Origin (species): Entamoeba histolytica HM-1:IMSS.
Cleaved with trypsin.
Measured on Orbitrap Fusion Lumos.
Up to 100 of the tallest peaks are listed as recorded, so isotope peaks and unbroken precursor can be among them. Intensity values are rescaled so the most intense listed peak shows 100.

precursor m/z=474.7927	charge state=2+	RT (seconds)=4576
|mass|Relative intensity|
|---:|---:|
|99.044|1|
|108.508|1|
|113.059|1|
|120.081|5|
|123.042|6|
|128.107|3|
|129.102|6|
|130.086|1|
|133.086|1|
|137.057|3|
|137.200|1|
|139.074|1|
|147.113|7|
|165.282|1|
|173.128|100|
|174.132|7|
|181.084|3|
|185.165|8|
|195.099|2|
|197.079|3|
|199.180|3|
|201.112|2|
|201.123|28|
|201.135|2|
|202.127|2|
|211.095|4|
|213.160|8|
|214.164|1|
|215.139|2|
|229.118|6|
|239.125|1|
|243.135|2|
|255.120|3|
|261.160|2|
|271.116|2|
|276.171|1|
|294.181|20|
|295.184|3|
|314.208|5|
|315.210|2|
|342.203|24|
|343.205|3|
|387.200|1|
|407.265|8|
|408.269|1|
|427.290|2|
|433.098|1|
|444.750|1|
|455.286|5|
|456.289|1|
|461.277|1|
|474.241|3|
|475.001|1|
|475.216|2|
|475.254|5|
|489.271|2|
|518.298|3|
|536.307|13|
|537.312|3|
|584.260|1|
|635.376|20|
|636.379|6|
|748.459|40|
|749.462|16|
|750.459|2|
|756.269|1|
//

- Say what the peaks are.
    147.11 y1
  294.18 y2
  407.27 y3
  536.31 y4
  635.38 y5
  748.46 y6
  201.12 b2
  314.21 b3
  129.10 y1-H2O
  130.09 y1-NH3
  276.17 y2-H2O
  518.30 y4-H2O
  173.13 a2
  185.17 int. LV-CO
  213.16 int. LV
  215.14 int. EI-CO
  229.12 int. VE
  243.14 int. EI
  261.16 int. IF
  342.20 int. LVE
  455.29 int. LLVE
  489.27 int. VEIF
  120.08 immonium F
  174.13 a2 M+1
  202.13 b2 M+1
  214.16 int. LV M+1
  295.18 y2 M+1
  315.21 b3 M+1
  343.21 int. LVE M+1
  408.27 y3 M+1
  456.29 int. LLVE M+1
  537.31 y4 M+1
  636.38 y5 M+1
  749.46 y6 M+1
  750.46 y6 M+2

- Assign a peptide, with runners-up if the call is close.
  SLLVEIFK (99%)

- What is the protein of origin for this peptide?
  Rab family GTPase (EHI_005460, A0A8U0WP83), residues 165 to 172.